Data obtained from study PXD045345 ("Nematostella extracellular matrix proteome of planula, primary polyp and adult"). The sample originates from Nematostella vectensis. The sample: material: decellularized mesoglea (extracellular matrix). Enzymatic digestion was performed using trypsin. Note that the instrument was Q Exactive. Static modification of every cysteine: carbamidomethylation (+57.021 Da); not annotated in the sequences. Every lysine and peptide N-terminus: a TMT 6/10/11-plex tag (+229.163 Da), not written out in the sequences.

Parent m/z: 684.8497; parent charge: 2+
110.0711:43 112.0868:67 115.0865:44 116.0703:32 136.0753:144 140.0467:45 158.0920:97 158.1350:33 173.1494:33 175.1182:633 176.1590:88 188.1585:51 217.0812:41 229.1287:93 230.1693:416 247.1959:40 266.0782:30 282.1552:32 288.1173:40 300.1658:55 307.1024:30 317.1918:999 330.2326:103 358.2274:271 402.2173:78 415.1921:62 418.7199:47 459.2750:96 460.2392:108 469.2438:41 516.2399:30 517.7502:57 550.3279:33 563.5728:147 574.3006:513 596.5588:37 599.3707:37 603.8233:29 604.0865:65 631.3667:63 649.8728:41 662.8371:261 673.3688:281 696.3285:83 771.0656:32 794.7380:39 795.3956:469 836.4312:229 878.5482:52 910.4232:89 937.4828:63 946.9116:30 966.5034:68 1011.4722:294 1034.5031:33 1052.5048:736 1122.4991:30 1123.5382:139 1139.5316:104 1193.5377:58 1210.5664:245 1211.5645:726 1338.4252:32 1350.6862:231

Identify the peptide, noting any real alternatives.
QTDVYTDAAR [secure, 99%]

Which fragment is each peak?
immonium R-NH3 112.0868
immonium Y 136.0753
y1-NH3 158.0920
y1 175.1182
internal-TD 217.0812
y2-NH3 229.1287
tag ion 230.1693
internal-TDA 288.1173
y3-NH3 300.1658
y3 317.1918
a1 330.2326
b1 358.2274
y4-NH3 415.1921
b2 459.2750
y5-NH3 516.2399
b3 574.3006
b4 673.3688
y6 696.3285
y7 795.3956
b5 836.4312
y8 910.4232
b6 937.4828
y9 1011.4722
b7-H2O 1034.5031
b7 1052.5048
b8 1123.5382

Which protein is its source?
Kinesin-like protein (NEMVEDRAFT_v1g160820, A7RN53), residues 70 to 79.